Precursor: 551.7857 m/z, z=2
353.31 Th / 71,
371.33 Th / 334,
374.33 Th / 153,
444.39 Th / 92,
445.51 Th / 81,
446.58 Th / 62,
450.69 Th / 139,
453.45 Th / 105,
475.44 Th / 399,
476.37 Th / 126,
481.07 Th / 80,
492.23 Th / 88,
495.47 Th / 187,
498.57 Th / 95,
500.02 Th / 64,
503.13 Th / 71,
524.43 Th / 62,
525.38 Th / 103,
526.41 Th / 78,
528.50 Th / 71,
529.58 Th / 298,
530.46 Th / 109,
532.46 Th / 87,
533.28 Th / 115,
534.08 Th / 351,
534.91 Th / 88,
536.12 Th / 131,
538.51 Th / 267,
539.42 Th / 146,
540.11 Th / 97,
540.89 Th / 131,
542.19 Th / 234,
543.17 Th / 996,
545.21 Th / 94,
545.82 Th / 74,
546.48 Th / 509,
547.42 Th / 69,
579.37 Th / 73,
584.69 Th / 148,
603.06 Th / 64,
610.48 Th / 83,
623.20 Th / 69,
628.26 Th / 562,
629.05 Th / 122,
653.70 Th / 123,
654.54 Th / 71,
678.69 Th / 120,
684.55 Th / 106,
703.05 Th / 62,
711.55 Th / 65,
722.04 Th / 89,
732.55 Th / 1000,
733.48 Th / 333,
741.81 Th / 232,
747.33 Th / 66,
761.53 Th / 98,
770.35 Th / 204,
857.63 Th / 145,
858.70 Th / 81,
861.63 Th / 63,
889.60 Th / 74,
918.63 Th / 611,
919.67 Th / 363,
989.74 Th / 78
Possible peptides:
1. LAGEWATQAR (confidence 99%)
Modifications: none
Chemical formula: C48H75N15O15
Mass error: +0.1 ppm
Matched intensity: 51%
Observed mass: 1101.557 Da
Ion assignments: y6 at 732.55; p-18^2 at 543.17; y8 at 918.63; y5 at 546.48; y4 at 475.44; y8 13C at 919.67; b4 at 371.33; y6 13C at 733.48; y9^2 at 495.47; y3 at 374.33; b8 at 857.63; y4 13C at 476.37; b6-18 at 610.48; b8 13C at 858.70; y9 at 989.74; y5-18 at 528.50; b4-18 at 353.31; y5 13C at 547.42; b7-18 at 711.55; y7 at 861.63

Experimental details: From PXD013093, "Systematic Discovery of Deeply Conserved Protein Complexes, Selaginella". Species: Selaginella moellendorffii. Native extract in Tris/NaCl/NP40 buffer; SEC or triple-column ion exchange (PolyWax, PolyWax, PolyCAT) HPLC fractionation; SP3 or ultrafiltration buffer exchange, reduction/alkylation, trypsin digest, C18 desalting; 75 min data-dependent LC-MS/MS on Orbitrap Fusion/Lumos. Conditions of this sample: run type: fraction series; material: green tissue; extract: native protein extract, size exclusion chromatography; fraction: SEC fraction 03. Digest: trypsin. The data come from Orbitrap Fusion Lumos. MS2 resolution: low (0.5 m/z tolerance).